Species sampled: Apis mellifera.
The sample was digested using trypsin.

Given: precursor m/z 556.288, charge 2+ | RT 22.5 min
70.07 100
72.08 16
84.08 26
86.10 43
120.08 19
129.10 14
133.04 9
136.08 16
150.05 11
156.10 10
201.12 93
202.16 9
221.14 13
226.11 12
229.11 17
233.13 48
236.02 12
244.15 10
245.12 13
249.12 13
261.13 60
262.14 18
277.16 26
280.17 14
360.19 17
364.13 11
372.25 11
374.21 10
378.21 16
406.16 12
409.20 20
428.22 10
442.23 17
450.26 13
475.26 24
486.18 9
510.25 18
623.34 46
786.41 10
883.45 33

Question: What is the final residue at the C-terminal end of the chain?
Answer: K (lysine).

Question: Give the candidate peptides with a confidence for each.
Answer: {"DLPYLTFDK": 0.99}

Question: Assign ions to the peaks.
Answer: {"70.07": "P immonium", "84.08": "K-17 immonium", "86.10": "L/I immonium", "120.08": "F immonium", "129.10": "y1-18", "201.12": "a2", "229.11": "b2", "233.13": "int. PY-28", "245.12": "y2-17", "249.12": "int. TF", "261.13": "int. PY", "262.14": "y2", "277.16": "int. YL", "374.21": "int. LPY", "409.20": "y3", "442.23": "y7^2", "510.25": "y4", "623.34": "y5", "786.41": "y6", "883.45": "y7"}

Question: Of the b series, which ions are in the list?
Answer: b2.

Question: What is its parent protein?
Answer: Probable serine/threonine-protein kinase kinX (LOC100577919, A0A7M7L9E8), residues 664 to 672.

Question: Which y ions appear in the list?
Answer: y2, y3, y4, y5, y6 and y7.